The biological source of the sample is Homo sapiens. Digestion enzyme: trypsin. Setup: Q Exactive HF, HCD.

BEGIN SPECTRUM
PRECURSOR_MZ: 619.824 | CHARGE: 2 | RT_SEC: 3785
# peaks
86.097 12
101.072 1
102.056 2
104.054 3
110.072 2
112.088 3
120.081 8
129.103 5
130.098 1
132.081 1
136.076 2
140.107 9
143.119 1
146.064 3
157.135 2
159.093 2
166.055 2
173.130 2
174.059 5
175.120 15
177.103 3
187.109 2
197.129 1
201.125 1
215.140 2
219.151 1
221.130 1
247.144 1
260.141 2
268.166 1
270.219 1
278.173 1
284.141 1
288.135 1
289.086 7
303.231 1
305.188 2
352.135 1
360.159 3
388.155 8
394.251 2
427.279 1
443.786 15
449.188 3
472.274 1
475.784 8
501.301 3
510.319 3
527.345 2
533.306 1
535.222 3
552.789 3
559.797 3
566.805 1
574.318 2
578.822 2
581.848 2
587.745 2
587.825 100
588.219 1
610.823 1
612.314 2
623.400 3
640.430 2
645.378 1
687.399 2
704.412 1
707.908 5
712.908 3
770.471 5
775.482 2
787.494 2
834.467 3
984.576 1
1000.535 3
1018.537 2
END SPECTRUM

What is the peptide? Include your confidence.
{"[Acetyl]-MDVFLM[Oxidation]IRR": "near certain"}

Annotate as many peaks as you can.
m/z 175.12: y1
m/z 475.78: y7++
m/z 174.06: b1
m/z 289.09: b2
m/z 388.16: b3
m/z 535.22: b4
m/z 427.28: y3-NH3
m/z 527.35: y4-CH4SO
m/z 574.32: y4-NH3
m/z 640.43: y5-CH4SO
m/z 687.40: y5-NH3
m/z 787.49: y6-CH4SO
m/z 834.47: y6-NH3
m/z 443.79: y7-CH4SO++
m/z 1000.54: b8-CH4SO
m/z 146.06: a1
m/z 360.16: a3
m/z 587.83: prec-CH4SO++
m/z 610.82: prec-H2O++
m/z 86.10: Imm-L/I
m/z 104.05: Imm-M
m/z 112.09: Imm-R-NH3
m/z 120.08: Imm-F

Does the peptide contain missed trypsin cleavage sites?
It contains 1, located after R8.

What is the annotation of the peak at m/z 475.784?
For m/z 475.784, the assignment is y7++: the last 7 residues (VFLMIRR), charge 2+.

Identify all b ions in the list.
b1, b2, b3 and b4.